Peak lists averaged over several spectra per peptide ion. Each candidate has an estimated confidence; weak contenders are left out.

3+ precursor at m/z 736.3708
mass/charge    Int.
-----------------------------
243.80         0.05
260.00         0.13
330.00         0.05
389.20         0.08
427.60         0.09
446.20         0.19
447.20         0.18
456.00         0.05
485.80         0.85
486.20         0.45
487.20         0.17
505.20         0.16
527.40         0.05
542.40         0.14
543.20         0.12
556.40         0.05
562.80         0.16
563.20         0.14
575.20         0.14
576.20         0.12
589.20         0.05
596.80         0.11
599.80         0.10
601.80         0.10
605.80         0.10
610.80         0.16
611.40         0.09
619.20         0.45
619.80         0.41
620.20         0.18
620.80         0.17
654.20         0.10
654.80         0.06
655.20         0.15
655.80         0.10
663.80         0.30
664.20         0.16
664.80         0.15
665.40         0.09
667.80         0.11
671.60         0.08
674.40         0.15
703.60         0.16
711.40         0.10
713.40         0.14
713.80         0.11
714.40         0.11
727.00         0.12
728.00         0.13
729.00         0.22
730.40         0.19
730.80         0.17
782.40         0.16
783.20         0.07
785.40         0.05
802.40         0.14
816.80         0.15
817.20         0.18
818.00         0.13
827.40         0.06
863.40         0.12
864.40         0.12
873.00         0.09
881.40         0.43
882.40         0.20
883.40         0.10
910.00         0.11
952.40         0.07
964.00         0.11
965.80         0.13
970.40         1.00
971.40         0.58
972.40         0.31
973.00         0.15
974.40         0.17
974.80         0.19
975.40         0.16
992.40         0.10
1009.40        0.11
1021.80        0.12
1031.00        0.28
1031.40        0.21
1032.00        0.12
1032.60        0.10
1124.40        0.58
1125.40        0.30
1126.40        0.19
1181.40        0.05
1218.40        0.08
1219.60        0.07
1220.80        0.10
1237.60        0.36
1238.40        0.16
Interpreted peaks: 260.00 = y2+ +LK; 389.20 = y3+ +E; 446.20 = y4+ +G; 575.20 = y5+ +E; 674.40 = y6+ +V; 802.40 = y7+ +Q; 970.40 = y9+ +PA; 485.80 = y9++; 542.40 = y10++ +L; 599.80 = y11++ +D; 663.80 = y13++ +GA; 713.40 = y14++ +V; 654.20 = b5+; 1009.40 = b9+; 1124.40 = b10+ +D; 562.80 = b10++; 1237.60 = b11+ +L; 619.20 = b11++; 667.80 = b12++ +P; 816.80 = b15++ +AQV; 910.00 = b17++ +EG; 974.40 = b18++ +E; 1031.00 = b19++ +L; 785.40 = y7-NH3+; 952.40 = y9-H2O+; 654.80 = y13-H2O++; 863.40 = b7-H2O+; 992.40 = b9-NH3+; 881.40 = b7+ or b16++; 730.40 = p-H2O+++; 971.40 = y9+ 13C; 1125.40 = b10+ 13C; 1238.40 = b11+ 13C
Suggested sequence: TYFNQQVGADLPAQVEGELK
P(correct): 0.99
Also possible: n/a
Mods: none
Bond coverage: 14 of 19
Stretches of unproven order: T1-Q5, G8-A9

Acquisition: This one is from Danio rerio. Ions fragmented via CID. MS2 resolution: low (0.5 m/z tolerance).